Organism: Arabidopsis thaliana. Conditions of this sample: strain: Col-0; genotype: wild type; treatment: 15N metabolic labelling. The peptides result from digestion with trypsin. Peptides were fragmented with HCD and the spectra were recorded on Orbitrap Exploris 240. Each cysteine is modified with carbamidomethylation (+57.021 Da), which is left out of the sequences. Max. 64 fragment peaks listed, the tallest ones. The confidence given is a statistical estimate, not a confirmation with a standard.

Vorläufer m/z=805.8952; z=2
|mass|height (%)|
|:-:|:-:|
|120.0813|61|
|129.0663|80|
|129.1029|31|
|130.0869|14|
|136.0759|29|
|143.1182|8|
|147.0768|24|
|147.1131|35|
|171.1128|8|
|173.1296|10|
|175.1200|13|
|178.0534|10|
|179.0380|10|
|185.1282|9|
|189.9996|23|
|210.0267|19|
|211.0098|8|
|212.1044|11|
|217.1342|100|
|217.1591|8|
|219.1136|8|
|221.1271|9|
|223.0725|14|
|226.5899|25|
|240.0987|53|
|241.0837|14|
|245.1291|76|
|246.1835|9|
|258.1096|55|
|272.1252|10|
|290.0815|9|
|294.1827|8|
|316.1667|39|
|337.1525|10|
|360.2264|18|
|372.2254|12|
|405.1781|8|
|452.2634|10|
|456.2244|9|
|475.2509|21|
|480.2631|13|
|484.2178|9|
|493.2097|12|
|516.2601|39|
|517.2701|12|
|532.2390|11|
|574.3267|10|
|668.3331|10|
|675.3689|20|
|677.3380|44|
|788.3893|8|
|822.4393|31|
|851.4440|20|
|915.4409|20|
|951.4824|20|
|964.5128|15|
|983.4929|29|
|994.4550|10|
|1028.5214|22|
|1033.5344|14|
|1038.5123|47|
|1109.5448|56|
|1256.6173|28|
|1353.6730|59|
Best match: EQPFASEFTVDNVK (very strong, 99%)
Mods: none
Theoretical neutral mass: 1609.7624 Da
Cleavages seen: 12 of 13
Neutral mass: 1609.776 Da
Residues the ladder does not order: E1-Q2
Interpreted peaks: 217.1342 (internal PF-CO) | 245.1291 (internal PF) | 120.0813 (imm. F) | 1353.6730 (y12) | 1109.5448 (y10) | 258.1096 (b2) | 240.0987 (b2-H2O) | 1038.5123 (y9) | 677.3380 (y12^2) | 316.1667 (internal PFA) | 147.1131 (y1) | 822.4393 (y7) | 129.1029 (y1-H2O) | 1256.6173 (y11) | 475.2509 (y4) | 675.3689 (y6) | 951.4824 (y8) | 360.2264 (y3) | 241.0837 (b2-NH3) | 130.0869 (y1-NH3) | 532.2390 (internal PFASE) | 574.3267 (y5) | 337.1525 (b3-H2O) | 668.3331 (y12-H2O^2) | 484.2178 (b4-H2O) | 246.1835 (y2) | 219.1136 (internal FA)